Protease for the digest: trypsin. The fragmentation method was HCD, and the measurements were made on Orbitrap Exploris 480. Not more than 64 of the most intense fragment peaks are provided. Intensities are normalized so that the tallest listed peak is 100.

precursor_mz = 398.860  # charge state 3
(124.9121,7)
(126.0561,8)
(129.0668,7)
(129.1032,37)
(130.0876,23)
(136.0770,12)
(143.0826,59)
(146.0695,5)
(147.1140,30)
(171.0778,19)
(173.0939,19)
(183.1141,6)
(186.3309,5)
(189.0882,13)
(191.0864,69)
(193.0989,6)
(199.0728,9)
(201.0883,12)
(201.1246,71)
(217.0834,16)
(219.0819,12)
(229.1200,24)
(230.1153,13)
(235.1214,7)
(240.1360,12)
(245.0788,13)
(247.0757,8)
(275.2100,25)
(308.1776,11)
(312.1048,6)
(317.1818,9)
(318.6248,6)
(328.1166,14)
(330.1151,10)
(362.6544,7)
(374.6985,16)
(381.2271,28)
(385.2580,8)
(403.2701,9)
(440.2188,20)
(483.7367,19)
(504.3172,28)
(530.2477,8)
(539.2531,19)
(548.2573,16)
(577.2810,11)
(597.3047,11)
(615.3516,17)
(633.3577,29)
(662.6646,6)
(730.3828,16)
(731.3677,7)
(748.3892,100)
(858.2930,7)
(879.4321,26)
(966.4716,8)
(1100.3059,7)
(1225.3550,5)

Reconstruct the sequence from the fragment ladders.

The precursor sits at m/z 398.860 with charge 3+, so the neutral mass is 1193.558 Da.

y series, read from the C-terminus, starting from water plus a proton (19.018):
y1 147.1140: +128.0962 = K
y2 275.2100: +128.0960 = K
y3 403.2701: +128.0601 = Q
y4 504.3172: +101.0471 = T
y5 633.3577: +129.0405 = E
y6 748.3892: +115.0315 = D
y7 879.4321: +131.0429 = M
y8 966.4716: +87.0395 = S
From the final y ion to the full peptide (MH+): 228.09 = possibly D + L/I, or E + V, or M + P, or N + N

What the steps support is [gap 228.09]SMDETQKK; they leave the rest open.

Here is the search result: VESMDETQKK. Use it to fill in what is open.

The gap of 228.09 is VE, calculated 228.111.
Its calculated mass is 1193.560 Da, and the precursor gives 1193.558.

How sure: secure, 99%
Peak identities: 147.11 (y1) | 275.21 (y2) | 403.27 (y3) | 504.32 (y4) | 633.36 (y5) | 317.18 (y5 2+) | 748.39 (y6) | 374.70 (y6 2+) | 879.43 (y7) | 440.22 (y7 2+) | 966.47 (y8) | 483.74 (y8 2+) | 548.26 (y9 2+) | 229.12 (b2) | 129.10 (y1-H2O) | 130.09 (y1-NH3) | 385.26 (y3-H2O) | 615.35 (y5-H2O) | 308.18 (y5-H2O 2+) | 730.38 (y6-H2O) | 731.37 (y6-NH3) | 539.25 (y9-H2O 2+) | 201.12 (a2) | 189.09 (ES-CO internal) | 191.09 (SM-CO internal) | 199.07 (ES-H2O internal) | 217.08 (ES internal) | 219.08 (SM internal) | 230.12 (TQ internal) | 245.08 (DE internal) | 247.08 (MD internal)